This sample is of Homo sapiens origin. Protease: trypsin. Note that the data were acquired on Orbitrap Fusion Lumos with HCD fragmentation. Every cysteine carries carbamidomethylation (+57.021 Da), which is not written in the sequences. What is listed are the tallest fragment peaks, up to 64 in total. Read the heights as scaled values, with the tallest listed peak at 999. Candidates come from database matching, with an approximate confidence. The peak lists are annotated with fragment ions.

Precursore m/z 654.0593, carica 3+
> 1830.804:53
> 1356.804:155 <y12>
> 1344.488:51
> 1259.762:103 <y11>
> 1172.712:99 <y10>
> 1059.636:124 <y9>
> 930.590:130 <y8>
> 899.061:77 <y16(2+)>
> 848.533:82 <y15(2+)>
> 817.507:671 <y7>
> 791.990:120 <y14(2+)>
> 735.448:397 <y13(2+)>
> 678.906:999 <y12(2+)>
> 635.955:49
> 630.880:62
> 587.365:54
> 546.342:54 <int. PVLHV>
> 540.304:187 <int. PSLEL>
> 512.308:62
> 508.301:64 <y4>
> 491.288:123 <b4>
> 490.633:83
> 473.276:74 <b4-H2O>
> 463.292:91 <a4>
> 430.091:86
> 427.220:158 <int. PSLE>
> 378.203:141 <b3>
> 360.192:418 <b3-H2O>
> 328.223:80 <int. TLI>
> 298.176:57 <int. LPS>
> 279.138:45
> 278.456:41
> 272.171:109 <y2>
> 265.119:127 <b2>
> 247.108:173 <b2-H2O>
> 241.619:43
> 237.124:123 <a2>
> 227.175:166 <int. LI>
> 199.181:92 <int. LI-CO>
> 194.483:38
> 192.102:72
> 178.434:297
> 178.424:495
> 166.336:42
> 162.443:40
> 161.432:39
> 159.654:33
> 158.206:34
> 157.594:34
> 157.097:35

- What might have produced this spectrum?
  {"YTLILPSLELPVLHVPR": "99%"}